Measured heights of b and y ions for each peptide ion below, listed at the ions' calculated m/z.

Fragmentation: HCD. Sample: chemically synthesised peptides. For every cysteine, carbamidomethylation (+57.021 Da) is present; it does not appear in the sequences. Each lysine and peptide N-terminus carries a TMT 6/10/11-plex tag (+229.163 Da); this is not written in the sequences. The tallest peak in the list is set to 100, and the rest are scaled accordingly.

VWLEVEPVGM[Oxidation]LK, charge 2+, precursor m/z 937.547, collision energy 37
329.239	100	b1
376.276	42	y1
445.273	2	y6^2
489.360	23	y2
515.318	68	b2
628.402	50	b3
636.395	2	y3
693.417	10	y4
757.445	93	b4
856.513	52	b5
889.538	25	y6
985.556	78	b6
1018.580	7	y7
1082.608	7	b7
1117.649	5	y8
1181.677	10	b8
1238.698	7	b9
1246.691	5	y9
1359.776	3	y10
1545.855	3	y11

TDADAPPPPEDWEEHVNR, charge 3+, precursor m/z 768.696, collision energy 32
175.119	2	y1
289.162	2	y2
388.230	1	y3
446.245	3	b2
485.230	1	y7^2
517.282	2	b3
525.289	5	y4
632.309	36	b4
654.332	4	y5
655.792	4	y10^2
703.346	100	b5
704.318	35	y11^2
752.844	14	y12^2
783.374	3	y6
800.399	7	b6
801.371	15	y13^2
897.452	2	b7
969.454	8	y7
1084.481	4	y8
1213.523	3	y9
1310.576	25	y10
1407.629	27	y11
1504.682	11	y12

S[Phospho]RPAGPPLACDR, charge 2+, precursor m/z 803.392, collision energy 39
175.119	100	y1
290.146	9	y2
414.705	5	y7^2
450.177	6	y3
521.214	7	y4
527.261	4	y10^2
605.311	6	y11^2
731.350	9	y6
828.403	12	y7
885.425	18	y8
956.462	5	y9
1053.515	59	y10
1316.638	16	b10

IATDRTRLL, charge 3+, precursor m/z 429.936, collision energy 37
132.102	27	y1
245.186	12	y2
329.722	81	y5^2
343.254	100	b1
387.235	8	y6^2
393.737	19	b5^2
401.287	15	y3
414.291	88	b2
444.261	12	b6^2
473.277	31	y8^2
502.335	38	y4
515.339	19	b3
522.312	4	b7^2
630.366	31	b4

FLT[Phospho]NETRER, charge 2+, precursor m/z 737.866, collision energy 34
175.119	100	y1
304.162	19	y2
377.239	76	b1
460.263	5	y3
490.323	50	b2
561.310	32	y4
690.353	10	y5
804.396	27	y6
914.422	6	b5
1300.614	5	b8

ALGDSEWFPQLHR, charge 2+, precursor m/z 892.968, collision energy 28
175.119	61	y1
301.207	74	b1
312.178	14	y2
414.291	35	b2
425.262	10	y3
471.313	12	b3
553.320	4	y4
586.340	94	b4
650.373	52	y5
673.372	13	b5
797.442	21	y6
802.414	59	b6
805.912	5	b12^2
983.521	39	y7
988.494	55	b7
1112.564	10	y8
1135.562	68	b8
1199.596	100	y9
1314.623	12	y10
1360.673	16	b10
1371.644	44	y11
1473.758	12	b11
1484.728	37	y12
1610.816	18	b12

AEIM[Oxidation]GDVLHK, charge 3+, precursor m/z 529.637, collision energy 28
257.171	80	y2^2
313.713	34	y3^2
363.247	29	y4^2
376.276	51	y1
430.250	6	b2
449.271	3	y6^2
513.335	100	y2
543.334	17	b3
606.318	11	b9^2
626.419	26	y3
690.369	6	b4
862.418	40	b6
961.486	26	b7
1074.570	17	b8